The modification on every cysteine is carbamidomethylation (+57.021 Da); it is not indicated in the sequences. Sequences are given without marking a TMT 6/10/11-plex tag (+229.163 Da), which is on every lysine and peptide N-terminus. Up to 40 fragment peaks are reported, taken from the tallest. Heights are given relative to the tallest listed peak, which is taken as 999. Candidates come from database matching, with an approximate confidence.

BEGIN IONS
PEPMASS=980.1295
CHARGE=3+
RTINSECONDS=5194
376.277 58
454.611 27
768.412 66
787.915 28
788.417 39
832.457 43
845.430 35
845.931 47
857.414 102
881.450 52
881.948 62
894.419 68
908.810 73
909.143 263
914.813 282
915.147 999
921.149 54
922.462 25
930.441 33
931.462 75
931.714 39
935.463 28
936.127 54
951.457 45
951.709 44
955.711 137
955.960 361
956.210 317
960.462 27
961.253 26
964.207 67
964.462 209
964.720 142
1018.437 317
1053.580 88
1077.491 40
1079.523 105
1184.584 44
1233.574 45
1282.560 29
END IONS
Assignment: QSELYNDKS[Phospho]S[Phospho]DATIYNDK - 60% or anything else - 40%
Measured neutral mass: 2937.367 Da
Assignments:
m/z 376.277: y1
m/z 768.412: y4
m/z 1053.580: y7
m/z 930.441: y11(2+)
m/z 1079.523: b7
m/z 881.450: y11-98(2+)
m/z 1282.560: y17-17(2+)
m/z 894.419: b11-98(2+)
m/z 881.948: y11-98(2+) isotope

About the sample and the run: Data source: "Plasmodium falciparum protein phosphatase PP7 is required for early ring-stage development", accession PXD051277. In terms of species, the sample is from Plasmodium falciparum 3D7. Experimental condition: strain: 3D7 DiCre PP7-HA:loxP; material: schizonts (saponin-lysed parasite pellet); medium: RPMI 1640 with Albumax II in human erythrocytes; extract: SMOAC phosphopeptide enrichment, basic reversed-phase fractionation; tmt channels: vehicle (DMSO) vs rapamycin-induced PP7 disruption, 5 each; fraction: fraction 4. Digested with trypsin. Instrument: Orbitrap Eclipse (fragmentation by CID).